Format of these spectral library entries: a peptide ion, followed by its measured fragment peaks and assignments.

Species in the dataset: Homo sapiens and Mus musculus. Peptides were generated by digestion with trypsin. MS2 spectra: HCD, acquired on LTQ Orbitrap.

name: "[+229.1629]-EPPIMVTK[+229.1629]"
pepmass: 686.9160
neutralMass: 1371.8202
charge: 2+
peaks:
  - [110.071, 15]
  - [120.081, 3]
  - [136.076, 3]
  - [158.092, 4]
  - [167.118, 3]
  - [173.149, 11]
  - [175.107, 3]
  - [175.119, 13]
  - [175.156, 4]
  - [178.349, 25]
  - [183.149, 15]
  - [186.153, 7]
  - [188.159, 5]
  - [195.112, 4]
  - [211.144, 15]
  - [230.170, 100, "whole tag"]
  - [248.180, 19]
  - [308.197, 10, "internal PPI"]
  - [315.259, 5]
  - [329.238, 3]
  - [331.217, 43, "a1+"]
  - [342.184, 6, "internal PIM"]
  - [343.254, 8]
  - [344.213, 4]
  - [345.197, 4]
  - [347.203, 3]
  - [359.212, 44, "b1+"]
  - [376.275, 26, "y1+"]
  - [411.242, 5]
  - [439.237, 13, "internal PPIM"]
  - [442.322, 5]
  - [456.265, 9, "b2+"]
  - [456.338, 3]
  - [458.280, 3]
  - [460.288, 4]
  - [477.323, 26, "y2+"]
  - [507.814, 8, "y7++"]
  - [508.315, 21]
  - [510.310, 4]
  - [538.305, 5, "internal PPIMV"]
  - [557.341, 5]
  - [571.338, 3]
  - [573.361, 5]
  - [576.391, 16, "y3+"]
  - [641.672, 14]
  - [642.006, 11]
  - [642.341, 7]
  - [644.371, 4]
  - [666.400, 3, "b4+"]
  - [707.431, 22, "y4+"]
  - [791.439, 3]
  - [797.440, 4, "b5+"]
  - [798.444, 5]
  - [820.514, 5, "y5+"]
  - [821.518, 7]
  - [859.500, 5]
  - [860.505, 7]
  - [917.566, 9, "y6+"]
  - [918.570, 17]
  - [1014.620, 10, "y7+"]
  - [1015.622, 41]
  - [1217.702, 4]
  - [1218.710, 6]
  - [1219.711, 7]
Estimated confidence: 99%